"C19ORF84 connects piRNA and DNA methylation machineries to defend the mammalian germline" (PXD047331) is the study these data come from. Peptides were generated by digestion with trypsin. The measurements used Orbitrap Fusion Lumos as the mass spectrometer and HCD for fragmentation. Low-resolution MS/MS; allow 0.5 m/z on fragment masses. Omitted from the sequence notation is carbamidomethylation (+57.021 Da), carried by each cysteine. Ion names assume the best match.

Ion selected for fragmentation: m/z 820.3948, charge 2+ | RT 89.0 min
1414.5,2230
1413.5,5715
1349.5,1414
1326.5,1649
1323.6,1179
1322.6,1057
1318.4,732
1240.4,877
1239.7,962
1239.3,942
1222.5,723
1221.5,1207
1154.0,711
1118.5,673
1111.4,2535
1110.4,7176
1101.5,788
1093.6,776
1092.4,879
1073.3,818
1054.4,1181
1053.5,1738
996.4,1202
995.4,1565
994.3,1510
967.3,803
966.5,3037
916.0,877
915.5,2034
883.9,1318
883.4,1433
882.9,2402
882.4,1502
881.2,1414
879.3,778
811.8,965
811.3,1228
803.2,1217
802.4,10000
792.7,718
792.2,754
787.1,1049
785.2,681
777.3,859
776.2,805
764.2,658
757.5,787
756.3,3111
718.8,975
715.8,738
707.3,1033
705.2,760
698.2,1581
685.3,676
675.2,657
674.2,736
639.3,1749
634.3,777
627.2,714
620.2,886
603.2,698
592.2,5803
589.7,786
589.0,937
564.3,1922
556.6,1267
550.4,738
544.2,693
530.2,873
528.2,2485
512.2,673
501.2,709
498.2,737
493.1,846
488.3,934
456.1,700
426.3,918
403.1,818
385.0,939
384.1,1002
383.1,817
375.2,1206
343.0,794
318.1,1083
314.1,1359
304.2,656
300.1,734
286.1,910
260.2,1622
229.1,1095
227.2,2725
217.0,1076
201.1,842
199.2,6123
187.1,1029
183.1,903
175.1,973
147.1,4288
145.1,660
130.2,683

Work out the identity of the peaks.
147.1 is y1 +K | 260.2 is y2 +L | 375.2 is y3 +D | 488.3 is y4 +I | 603.2 is y5 +D | 879.3 is y7 +M[+15.9949]E | 966.5 is y8 +S | 1053.5 is y9 +S | 1110.4 is y10 +G | 620.2 is y11^2 +E | 1326.5 is y12 +S | 1413.5 is y13 +S | 707.3 is y13^2 | 227.2 is b2 +LL | 314.1 is b3 +S | 530.2 is b5 +SE | 674.2 is b7 +GS | 130.2 is y1-NH3 | 1221.5 is y11-H2O | 383.1 is b4-H2O | 512.2 is b5-H2O | 199.2 is a2 | 286.1 is a3 | 811.3 is parent-H2O^2 | 967.3 is y8 M+1 | 1054.4 is y9 M+1 | 1111.4 is y10 M+1 | 1414.5 is y13 M+1

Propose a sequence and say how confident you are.
* LLSSEGSSM[+15.9949]EDIDLK - 99%

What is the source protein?
Chromodomain-helicase-DNA-binding protein 1-like (Chd1l, Q9CXF7), residues 519 to 533.

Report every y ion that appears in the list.
y1, y2, y3, y4, y5, y7, y8, y9, y10, y11, y12 and y13.

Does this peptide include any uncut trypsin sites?
Zero missed sites.